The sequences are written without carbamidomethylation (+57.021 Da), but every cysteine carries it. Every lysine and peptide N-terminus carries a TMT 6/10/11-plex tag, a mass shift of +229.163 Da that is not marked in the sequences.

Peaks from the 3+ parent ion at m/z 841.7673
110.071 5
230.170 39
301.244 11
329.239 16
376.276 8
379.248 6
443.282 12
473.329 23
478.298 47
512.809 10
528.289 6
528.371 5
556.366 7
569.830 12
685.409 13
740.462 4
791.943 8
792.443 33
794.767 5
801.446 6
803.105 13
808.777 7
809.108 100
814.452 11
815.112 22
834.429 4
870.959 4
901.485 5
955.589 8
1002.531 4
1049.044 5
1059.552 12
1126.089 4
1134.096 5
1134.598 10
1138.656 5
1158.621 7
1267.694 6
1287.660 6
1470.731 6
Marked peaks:
mz,ion
809.108,precursor-H3PO4+++
478.298,y7++
230.170,whole tag
473.329,y2
329.239,b1
685.409,b4
443.282,b2
569.830,y9-H3PO4++
1059.552,b8
301.244,a1
814.452,b5
512.809,y8-H3PO4++
955.589,y7
376.276,y1
556.366,b3
1158.621,b9
1267.694,y10-H3PO4
379.248,y5++
1287.660,b10
1470.731,b12-H3PO4
528.371,a3
1049.044,y18-H3PO4++
901.485,b6
1138.656,y9-H3PO4
1002.531,b7
870.959,y15-H3PO4++
740.462,y5-NH3
Best match: VNLEESTGVENS[Phospho]PTGARPK (confident, 99%)
Mods: phosphorylation on S12
Formula: C98[13C]8H178N27[15N]2O39P
Calculated monoisotopic mass: 2522.2783 Da
Mass error: +0.7 ppm
Explained intensity: 75%
Protein match: Sec1 family domain-containing protein 1 (Scfd1, Q62991)
Residues: 287-305
Species: Rattus norvegicus
Observed mass: 2522.280 Da
Order taken from the database: N11-S12, P13-T14, G15-R17

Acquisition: Source organism: Rattus norvegicus. Digested with trypsin. What were the spectra measured on? LTQ Orbitrap Elite.